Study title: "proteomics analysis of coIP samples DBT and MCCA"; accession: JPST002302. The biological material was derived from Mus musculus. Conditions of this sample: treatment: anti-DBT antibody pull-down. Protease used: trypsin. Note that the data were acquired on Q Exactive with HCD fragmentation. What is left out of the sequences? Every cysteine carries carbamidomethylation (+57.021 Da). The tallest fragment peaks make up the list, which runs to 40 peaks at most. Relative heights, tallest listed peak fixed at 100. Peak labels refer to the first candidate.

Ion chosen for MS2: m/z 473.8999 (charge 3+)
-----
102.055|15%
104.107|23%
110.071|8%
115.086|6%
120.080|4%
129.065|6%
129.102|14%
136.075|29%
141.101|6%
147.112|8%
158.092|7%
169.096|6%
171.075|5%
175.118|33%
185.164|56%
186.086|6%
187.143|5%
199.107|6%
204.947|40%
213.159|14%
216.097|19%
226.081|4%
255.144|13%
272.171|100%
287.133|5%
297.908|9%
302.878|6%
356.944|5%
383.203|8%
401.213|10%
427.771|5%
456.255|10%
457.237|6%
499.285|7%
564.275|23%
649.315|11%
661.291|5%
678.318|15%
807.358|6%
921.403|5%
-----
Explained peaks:
| m/z | ion |
|---|---|
| 102.055 | imm(E) |
| 136.075 | imm(Y) |
| 158.092 | y(1)-NH3 |
| 175.118 | y(1) |
| 185.164 | a(2) |
| 186.086 | int. NA |
| 213.159 | b(2) |
| 216.097 | int. TN |
| 255.144 | y(2)-NH3 |
| 272.171 | y(2) |
| 287.133 | int. TNA |
| 383.203 | y(3)-H2O |
| 401.213 | y(3) |
| 499.285 | b(5) |
| 564.275 | y(4) |
| 661.291 | y(5)-NH3 |
| 678.318 | y(5) |
| 807.358 | y(6) |
| 921.403 | y(7) |
Interpretation: VITNANENYEPR, very strong, 99%
Modified residues: none
Molecular formula: C60H94N18O22
Calculated monoisotopic mass: 1418.6790 Da
Precursor mass error: -0.8 ppm
Matched intensity: 66%
Precursor neutral mass: 1418.678 Da